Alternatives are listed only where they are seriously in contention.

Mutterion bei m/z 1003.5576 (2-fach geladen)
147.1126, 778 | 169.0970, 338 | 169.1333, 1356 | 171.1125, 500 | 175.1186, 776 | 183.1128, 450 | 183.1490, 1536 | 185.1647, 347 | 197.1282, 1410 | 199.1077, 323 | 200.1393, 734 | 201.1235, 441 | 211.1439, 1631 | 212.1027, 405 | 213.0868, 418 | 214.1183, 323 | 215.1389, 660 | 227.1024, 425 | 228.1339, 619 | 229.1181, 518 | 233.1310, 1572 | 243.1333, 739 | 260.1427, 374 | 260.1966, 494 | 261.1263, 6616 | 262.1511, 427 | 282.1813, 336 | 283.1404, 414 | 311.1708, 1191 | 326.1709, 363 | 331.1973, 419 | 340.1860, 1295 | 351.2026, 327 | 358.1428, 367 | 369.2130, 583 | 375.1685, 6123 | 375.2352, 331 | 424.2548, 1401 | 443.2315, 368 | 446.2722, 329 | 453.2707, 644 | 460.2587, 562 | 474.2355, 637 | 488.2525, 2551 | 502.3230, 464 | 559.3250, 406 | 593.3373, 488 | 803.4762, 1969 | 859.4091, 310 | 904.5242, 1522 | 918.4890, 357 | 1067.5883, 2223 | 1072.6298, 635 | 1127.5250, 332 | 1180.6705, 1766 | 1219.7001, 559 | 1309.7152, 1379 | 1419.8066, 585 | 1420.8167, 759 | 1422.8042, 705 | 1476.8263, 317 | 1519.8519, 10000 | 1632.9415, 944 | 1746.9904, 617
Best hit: LPYNVSLFSQ(deam)IAAVEILK [moderate, 75%]; something else [very low, 25%]
Precursor neutral mass: 2005.101 Da
Fragment assignments: [(147.11, "y1+"), (183.15, "a2+"), (211.14, "b2+"), (260.20, "y2+"), (460.26, "a4+"), (488.25, "b4+"), (502.32, "y4+"), (1072.63, "y10+"), (1219.70, "y11+"), (1419.81, "y13+"), (1420.82, "y13+ isotope")]

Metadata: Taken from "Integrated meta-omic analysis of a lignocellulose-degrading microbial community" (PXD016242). Digestion: trypsin. Peptides were fragmented with HCD and the spectra were recorded on Q Exactive.